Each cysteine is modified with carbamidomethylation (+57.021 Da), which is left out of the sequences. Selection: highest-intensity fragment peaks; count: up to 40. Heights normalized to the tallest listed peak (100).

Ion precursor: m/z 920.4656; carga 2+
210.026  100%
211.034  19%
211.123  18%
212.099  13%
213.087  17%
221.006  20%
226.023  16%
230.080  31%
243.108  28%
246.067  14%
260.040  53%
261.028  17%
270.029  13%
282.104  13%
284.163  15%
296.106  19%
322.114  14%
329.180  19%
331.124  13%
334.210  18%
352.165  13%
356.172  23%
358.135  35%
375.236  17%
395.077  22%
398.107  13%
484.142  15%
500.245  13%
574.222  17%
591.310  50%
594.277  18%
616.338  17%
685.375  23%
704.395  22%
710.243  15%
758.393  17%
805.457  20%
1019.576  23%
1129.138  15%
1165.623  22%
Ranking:
1. GLGANDFFVNTISELSR - fairly high, 90%
Mods: none
Formula: C81H126N22O27
Calculated mass: 1838.9163 Da
Precursor mass error: +0.2 ppm
Bonds covered: 4 of 16
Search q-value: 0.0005
From protein: 2-hydroxyacyl-CoA lyase (PXP1, P39994)
Residues: 504-520
Protein's organism: Saccharomyces cerevisiae
Precursor neutral mass: 1838.917 Da
Residues the ladder does not order: G1-F7, F8-T11, S13-E14, L15-R17
Fragment annotation: 591.31 = y5 | 704.40 = y6 | 1165.62 = y10 | 375.24 = y3

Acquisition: Organism: Saccharomyces cerevisiae. Enzymatic digestion was performed using trypsin. Recorded on impact II. The software merged each recognised isotope cluster into one peak at charge 1.